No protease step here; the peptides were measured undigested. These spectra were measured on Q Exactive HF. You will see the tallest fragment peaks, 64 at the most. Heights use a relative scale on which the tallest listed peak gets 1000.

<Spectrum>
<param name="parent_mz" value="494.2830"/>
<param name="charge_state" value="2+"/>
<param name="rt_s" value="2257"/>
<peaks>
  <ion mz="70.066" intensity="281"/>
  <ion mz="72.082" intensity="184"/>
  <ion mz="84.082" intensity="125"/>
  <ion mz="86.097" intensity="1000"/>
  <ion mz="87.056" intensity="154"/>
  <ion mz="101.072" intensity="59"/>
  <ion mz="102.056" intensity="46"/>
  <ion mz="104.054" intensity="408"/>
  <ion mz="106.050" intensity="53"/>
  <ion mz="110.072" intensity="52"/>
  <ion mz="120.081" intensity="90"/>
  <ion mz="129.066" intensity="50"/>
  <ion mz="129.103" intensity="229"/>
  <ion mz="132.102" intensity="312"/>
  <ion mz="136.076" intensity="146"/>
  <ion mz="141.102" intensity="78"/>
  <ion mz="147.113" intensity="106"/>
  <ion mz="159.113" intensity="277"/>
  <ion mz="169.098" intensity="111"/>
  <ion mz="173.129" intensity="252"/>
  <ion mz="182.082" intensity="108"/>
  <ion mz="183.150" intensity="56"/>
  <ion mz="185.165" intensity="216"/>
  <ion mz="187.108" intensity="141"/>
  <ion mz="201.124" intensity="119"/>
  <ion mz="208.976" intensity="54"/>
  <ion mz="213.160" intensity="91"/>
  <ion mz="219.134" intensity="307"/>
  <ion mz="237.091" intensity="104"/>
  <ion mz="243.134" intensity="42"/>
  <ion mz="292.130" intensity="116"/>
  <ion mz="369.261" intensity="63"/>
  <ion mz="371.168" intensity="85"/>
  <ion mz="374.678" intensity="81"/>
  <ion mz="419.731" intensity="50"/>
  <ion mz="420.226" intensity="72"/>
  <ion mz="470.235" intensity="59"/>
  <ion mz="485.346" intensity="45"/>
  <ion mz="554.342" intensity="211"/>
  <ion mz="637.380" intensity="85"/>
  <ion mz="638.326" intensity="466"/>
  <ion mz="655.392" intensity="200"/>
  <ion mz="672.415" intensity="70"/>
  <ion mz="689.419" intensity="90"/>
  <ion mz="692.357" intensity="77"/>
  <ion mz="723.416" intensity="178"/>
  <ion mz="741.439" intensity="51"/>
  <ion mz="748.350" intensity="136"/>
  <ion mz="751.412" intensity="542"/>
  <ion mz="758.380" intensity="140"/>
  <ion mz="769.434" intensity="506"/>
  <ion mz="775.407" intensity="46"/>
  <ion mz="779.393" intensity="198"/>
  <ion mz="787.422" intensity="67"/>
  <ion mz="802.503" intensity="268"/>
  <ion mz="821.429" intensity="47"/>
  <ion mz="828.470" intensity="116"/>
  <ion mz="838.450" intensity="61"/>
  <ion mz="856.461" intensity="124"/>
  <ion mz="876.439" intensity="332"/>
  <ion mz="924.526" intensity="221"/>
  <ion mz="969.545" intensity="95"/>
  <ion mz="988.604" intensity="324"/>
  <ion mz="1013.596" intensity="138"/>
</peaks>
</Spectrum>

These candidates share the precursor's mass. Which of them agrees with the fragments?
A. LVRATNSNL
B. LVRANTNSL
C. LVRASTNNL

Candidate B, LVRANTNSL. Ion types: b and y; matched: 6 for A, 9 for B and 5 for C.

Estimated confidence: near certain
Assigned peaks: 72.08 (immonium V), 86.10 (immonium L/I), 87.06 (immonium N), 132.10 (y1), 185.17 (a2), 201.12 (y2-H2O), 213.16 (b2), 219.13 (y2), 369.26 (b3), 419.73 (b8-H2O^2+), 420.23 (b8-NH3^2+), 554.34 (b5), 637.38 (b6-H2O), 655.39 (b6), 741.44 (a7), 758.38 (y7-NH3), 769.43 (b7), 775.41 (y7), 828.47 (a8), 838.45 (b8-H2O), 856.46 (b8)